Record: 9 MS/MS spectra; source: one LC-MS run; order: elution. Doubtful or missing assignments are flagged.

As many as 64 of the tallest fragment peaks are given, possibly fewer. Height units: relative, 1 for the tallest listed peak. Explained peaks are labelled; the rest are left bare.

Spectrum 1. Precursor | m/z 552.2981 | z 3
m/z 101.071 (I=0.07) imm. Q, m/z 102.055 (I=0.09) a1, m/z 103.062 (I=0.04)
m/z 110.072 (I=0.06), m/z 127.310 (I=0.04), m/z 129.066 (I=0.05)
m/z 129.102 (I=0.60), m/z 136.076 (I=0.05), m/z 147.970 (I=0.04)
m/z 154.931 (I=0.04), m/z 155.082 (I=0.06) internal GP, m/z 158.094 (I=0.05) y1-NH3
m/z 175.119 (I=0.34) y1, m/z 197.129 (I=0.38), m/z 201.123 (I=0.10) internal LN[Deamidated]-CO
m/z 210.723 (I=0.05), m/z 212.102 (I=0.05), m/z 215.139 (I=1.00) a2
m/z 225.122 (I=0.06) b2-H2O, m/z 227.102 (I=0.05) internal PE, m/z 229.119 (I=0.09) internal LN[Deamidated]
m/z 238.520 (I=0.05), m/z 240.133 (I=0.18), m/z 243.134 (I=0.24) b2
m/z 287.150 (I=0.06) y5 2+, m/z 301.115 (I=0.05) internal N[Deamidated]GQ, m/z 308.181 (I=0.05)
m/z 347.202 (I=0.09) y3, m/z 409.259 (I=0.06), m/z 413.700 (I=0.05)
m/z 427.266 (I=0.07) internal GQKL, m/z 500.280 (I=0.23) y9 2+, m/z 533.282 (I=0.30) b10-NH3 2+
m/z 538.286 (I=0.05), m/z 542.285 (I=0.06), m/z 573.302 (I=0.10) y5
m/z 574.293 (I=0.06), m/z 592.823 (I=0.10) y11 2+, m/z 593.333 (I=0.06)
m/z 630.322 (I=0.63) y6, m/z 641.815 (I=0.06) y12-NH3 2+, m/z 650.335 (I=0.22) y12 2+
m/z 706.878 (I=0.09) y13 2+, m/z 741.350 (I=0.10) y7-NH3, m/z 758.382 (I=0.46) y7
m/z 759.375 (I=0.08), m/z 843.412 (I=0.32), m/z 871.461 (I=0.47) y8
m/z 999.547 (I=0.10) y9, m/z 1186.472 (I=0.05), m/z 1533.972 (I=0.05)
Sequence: ELLN[Deamidated]GQKLQGPETAR [90%]
Measured neutral mass: 1653.872 Da

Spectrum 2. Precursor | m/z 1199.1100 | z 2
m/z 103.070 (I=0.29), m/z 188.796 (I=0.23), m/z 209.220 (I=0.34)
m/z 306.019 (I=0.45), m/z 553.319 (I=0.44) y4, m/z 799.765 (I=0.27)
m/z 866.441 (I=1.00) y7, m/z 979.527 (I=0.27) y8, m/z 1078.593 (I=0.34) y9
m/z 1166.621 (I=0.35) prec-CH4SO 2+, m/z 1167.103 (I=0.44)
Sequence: AGGM[Oxidation]ATTGKEAVLDVIPTDIHQR with an M+1 precursor [60%]
Measured neutral mass: 2396.205 Da (M+1 peak)

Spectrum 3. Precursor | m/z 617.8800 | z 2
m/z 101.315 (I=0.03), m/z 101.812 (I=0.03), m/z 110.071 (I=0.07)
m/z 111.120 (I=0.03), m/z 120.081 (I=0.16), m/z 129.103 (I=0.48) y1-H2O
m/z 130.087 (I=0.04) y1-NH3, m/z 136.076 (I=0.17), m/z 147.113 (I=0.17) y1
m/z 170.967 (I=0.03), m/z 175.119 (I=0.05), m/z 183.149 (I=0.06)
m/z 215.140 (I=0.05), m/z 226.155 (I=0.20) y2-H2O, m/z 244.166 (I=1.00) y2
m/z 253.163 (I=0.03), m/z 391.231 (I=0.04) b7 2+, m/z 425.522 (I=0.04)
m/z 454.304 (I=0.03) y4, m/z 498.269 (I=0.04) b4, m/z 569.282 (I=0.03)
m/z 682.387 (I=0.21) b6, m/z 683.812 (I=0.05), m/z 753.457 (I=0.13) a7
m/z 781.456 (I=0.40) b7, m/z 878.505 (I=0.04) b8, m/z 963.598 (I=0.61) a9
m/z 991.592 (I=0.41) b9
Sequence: [Delta:H(2)C(2)]-LRSDIAVPIPK [55%]
Measured neutral mass: 1233.745 Da

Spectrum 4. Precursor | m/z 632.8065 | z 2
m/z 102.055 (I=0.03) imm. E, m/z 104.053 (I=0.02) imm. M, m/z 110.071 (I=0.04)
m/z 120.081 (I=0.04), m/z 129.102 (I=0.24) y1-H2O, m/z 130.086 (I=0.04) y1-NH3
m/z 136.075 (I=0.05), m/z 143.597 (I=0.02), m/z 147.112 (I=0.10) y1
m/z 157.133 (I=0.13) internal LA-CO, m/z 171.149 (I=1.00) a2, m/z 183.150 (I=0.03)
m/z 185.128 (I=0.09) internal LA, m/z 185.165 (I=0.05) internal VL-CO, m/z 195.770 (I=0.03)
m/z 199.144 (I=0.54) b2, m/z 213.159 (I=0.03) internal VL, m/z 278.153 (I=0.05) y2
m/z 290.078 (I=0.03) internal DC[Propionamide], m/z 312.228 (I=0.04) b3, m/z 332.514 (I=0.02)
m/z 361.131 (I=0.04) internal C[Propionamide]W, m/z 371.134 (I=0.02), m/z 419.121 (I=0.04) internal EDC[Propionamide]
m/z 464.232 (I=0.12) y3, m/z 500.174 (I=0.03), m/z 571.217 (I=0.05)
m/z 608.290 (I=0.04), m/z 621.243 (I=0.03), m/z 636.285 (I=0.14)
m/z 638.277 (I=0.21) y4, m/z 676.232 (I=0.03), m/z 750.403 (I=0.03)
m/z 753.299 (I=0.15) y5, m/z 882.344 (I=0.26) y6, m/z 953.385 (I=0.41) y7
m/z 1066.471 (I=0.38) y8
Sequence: VVLAEDC[Propionamide]WMK [90%]
Measured neutral mass: 1263.598 Da

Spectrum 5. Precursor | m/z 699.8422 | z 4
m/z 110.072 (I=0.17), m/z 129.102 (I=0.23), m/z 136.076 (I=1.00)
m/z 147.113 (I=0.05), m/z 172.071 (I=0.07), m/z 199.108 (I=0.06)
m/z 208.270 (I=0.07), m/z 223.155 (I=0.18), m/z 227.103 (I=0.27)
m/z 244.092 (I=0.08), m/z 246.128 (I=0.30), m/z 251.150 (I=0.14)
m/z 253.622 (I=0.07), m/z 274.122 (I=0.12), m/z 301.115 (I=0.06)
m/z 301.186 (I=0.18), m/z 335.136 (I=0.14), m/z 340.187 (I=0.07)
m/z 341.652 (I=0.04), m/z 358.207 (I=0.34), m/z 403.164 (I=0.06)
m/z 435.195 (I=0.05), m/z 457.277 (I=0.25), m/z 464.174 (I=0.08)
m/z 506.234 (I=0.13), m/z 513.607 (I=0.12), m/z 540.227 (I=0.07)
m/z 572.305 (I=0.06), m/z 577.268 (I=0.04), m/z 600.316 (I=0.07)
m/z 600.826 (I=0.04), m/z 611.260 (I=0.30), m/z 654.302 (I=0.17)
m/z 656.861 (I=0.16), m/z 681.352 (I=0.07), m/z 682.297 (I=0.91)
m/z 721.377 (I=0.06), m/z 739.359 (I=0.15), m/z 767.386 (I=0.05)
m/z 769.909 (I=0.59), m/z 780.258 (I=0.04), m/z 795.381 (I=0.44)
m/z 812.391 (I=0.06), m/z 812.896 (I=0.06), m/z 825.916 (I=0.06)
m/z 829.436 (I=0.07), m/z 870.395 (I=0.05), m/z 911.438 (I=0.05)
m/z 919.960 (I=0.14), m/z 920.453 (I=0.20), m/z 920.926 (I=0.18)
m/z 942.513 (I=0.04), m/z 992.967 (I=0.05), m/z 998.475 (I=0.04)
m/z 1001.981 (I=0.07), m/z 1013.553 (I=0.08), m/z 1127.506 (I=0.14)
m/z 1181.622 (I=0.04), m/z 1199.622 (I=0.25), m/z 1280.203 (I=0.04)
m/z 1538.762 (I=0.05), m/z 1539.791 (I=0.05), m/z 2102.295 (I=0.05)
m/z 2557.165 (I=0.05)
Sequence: unassigned
Measured neutral mass: 2795.340 Da

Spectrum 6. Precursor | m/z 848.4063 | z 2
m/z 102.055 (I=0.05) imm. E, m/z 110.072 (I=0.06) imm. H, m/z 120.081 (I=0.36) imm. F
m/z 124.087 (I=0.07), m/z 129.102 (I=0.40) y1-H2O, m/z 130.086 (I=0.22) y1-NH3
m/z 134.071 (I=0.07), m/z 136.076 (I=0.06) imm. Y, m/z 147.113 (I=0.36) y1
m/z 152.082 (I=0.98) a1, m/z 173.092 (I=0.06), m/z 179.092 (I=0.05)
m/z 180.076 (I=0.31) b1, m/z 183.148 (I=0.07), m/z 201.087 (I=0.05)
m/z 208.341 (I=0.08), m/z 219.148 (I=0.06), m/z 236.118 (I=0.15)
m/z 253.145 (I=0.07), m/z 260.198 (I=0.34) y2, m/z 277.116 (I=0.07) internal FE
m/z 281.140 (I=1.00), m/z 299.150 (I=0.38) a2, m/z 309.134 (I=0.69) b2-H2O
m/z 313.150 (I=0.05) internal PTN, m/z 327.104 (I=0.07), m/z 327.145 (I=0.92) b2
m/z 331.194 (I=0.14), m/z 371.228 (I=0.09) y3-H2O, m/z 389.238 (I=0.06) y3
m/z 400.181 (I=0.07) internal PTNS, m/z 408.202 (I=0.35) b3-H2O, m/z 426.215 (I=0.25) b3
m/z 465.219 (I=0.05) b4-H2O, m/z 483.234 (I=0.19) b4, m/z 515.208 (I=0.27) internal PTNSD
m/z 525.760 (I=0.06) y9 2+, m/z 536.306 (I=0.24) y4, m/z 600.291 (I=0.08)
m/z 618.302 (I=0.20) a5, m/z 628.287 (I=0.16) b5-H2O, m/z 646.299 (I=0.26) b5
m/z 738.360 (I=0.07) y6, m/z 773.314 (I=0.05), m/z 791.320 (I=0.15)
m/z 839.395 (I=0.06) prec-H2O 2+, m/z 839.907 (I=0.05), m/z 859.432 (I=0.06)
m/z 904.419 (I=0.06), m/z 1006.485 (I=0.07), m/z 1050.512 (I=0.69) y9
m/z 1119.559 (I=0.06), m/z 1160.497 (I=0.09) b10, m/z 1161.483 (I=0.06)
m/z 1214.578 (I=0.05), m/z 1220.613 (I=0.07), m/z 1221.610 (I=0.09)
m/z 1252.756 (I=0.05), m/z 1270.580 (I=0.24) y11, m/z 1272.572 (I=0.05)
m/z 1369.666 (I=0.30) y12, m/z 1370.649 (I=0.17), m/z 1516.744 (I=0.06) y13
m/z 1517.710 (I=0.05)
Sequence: [Acetyl]-HFVGYPTNSDFELK [85%]
Measured neutral mass: 1694.798 Da

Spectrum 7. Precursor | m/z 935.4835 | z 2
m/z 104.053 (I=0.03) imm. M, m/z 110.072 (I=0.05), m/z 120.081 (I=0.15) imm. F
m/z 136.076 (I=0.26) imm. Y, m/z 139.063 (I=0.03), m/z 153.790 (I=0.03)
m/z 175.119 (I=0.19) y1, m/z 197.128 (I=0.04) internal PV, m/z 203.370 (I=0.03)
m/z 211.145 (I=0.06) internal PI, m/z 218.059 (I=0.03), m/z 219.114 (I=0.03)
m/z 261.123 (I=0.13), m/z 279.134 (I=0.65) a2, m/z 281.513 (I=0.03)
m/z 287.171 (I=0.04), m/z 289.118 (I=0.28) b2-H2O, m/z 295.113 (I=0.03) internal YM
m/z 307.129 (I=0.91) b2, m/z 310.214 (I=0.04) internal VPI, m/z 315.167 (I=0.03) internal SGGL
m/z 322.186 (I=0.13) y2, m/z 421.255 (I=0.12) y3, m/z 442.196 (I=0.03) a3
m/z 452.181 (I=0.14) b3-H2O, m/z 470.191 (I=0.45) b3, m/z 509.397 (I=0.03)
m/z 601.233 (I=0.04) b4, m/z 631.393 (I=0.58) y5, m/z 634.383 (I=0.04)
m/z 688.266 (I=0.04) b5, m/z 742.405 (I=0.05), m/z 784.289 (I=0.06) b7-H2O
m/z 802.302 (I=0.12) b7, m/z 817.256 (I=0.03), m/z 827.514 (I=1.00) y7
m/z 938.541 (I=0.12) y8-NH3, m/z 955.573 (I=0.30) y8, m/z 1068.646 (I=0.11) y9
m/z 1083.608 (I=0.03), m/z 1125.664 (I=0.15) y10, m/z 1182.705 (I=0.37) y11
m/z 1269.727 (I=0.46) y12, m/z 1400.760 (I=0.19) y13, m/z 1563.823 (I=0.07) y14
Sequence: [Acetyl]-TYYMSGGLQPVPIVFR [85%]
Measured neutral mass: 1868.952 Da

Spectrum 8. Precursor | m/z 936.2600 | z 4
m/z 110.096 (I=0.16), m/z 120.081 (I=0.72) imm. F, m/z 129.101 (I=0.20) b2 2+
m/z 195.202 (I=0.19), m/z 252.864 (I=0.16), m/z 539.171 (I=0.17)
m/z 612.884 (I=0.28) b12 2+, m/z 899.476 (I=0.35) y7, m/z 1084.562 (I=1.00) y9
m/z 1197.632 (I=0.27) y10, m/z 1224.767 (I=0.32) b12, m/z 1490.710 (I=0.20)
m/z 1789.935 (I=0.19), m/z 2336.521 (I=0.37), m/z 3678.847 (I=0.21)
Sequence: KKLQGLVAATITPMTENGEINFSVIGQYVDYLVK with an M+2 precursor [35%]; else KKLQGLVAATITPMTEN[Deamidated]GEINFSVIGQYVDYLVK with an M+1 precursor [20%]
Either deamidation, or the instrument picked a heavier isotope.
Measured neutral mass: 3741.011 Da (M+2 peak)

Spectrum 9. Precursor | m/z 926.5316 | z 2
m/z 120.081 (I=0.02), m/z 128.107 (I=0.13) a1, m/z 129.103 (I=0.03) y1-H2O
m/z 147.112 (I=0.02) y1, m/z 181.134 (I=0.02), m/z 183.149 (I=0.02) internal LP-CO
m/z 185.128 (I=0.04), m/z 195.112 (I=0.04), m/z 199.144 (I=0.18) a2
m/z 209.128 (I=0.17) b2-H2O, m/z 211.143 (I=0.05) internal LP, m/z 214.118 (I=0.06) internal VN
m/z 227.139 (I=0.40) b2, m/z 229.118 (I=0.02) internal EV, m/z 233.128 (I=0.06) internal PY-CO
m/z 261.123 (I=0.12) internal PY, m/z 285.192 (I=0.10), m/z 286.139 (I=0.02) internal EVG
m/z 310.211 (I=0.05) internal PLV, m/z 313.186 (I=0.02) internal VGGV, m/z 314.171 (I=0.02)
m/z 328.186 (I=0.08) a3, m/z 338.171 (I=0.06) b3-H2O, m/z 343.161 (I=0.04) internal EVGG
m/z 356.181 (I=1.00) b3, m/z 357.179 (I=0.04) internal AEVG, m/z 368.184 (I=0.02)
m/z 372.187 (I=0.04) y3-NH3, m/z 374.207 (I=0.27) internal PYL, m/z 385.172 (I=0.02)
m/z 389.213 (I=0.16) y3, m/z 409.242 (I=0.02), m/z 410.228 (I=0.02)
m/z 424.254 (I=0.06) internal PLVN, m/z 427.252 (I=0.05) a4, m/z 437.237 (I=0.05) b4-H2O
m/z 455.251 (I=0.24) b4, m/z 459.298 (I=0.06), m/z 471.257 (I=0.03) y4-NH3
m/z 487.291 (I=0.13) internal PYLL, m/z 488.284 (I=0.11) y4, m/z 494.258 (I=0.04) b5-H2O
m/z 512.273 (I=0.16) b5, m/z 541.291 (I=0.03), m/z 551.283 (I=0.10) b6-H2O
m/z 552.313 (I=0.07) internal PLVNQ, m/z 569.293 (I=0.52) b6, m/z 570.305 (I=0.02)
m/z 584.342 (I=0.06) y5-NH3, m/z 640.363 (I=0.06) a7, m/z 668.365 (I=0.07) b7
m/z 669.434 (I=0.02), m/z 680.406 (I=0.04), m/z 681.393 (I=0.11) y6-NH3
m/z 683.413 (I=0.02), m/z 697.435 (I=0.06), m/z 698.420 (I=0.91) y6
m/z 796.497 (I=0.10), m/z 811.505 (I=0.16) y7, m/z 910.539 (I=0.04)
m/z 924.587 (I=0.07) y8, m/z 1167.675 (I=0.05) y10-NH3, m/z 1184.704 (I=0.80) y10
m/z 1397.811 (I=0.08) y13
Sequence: [Acetyl]-IAEVGGVPYLLPLVNQK [85%]
Measured neutral mass: 1851.049 Da

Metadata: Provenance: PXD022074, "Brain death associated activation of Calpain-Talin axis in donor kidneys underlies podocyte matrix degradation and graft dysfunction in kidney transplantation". The sample material stems from Homo sapiens. Protein cleavage by trypsin. Which instrument? Q Exactive HF.